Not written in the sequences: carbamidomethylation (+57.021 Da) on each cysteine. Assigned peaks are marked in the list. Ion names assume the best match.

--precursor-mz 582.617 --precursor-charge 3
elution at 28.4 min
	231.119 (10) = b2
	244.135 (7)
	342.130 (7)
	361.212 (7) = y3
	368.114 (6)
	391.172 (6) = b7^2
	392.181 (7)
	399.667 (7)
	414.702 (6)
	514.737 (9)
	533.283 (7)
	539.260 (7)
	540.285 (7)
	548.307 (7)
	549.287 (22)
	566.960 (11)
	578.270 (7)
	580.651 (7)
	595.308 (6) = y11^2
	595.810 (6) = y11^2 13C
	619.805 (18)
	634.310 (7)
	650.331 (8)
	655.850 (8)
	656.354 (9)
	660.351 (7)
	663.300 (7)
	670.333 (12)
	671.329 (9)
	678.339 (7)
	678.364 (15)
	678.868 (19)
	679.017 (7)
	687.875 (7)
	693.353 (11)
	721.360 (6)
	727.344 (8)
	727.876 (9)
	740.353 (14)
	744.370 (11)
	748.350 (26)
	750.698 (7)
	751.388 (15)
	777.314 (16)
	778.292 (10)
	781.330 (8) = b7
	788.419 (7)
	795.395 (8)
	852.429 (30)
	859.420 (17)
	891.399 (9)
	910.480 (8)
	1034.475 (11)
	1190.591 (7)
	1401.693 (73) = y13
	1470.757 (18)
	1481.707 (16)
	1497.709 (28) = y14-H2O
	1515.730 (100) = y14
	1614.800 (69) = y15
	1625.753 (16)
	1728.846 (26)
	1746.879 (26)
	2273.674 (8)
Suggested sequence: MVNPDHSVTTTTTVDK, more likely than not, 80%
Observed mass: 1744.829 Da

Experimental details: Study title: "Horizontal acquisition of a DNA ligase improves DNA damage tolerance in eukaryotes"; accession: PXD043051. The sample was taken from Adineta vaga. Sample details: material: whole animal soluble protein extract. The protease here was trypsin. Instrument for these spectra: timsTOF Pro.